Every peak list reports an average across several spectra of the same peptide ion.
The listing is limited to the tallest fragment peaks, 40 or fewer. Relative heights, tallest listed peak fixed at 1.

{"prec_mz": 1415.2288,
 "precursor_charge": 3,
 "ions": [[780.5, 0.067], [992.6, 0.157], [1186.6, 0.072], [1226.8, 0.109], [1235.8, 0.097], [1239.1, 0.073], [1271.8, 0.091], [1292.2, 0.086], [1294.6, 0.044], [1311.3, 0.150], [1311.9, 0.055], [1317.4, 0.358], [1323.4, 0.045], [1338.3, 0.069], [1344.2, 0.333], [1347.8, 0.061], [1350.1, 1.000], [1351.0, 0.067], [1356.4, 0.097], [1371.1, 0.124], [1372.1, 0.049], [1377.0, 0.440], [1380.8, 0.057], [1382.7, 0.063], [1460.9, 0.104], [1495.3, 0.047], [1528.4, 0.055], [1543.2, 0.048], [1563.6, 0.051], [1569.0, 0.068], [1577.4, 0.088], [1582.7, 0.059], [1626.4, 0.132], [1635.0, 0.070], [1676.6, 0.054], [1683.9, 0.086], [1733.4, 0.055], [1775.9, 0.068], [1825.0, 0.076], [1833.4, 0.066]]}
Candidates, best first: {"FSVFDS[Phospho]DDNS[Phospho]EEEIENKDLNES[Phospho]PKNEPDIVYEEK": 0.45, "FS[Phospho]VFDS[Phospho]DDNSEEEIENKDLNES[Phospho]PKNEPDIVYEEK": 0.25, "FS[Phospho]VFDSDDNS[Phospho]EEEIENKDLNES[Phospho]PKNEPDIVYEEK": 0.20}
Annotated peaks, taking the likeliest candidate:
ion	m/z
y8	992.6
y12	1460.9
y21^2+	1292.2
y29^2+	1825.0
y20-H3PO4^2+	1186.6
y22-H2O^2+	1347.8
y26-H3PO4^2+	1577.4
y27-H3PO4^2+	1635.0
y29-H3PO4^2+	1775.9
y30-H3PO4^2+	1833.4
y31-H3PO4^3+	1271.8
b13-H3PO4	1563.6
b14-H3PO4	1676.6
y10 or y20^2+	1235.8
y26^2+ or b27-H3PO4^2+	1626.4
y27^2+ or b28-H3PO4^2+	1683.9

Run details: Sample species: Plasmodium falciparum. Fragmented by CID. Expect fragment mass errors of up to 0.5 m/z.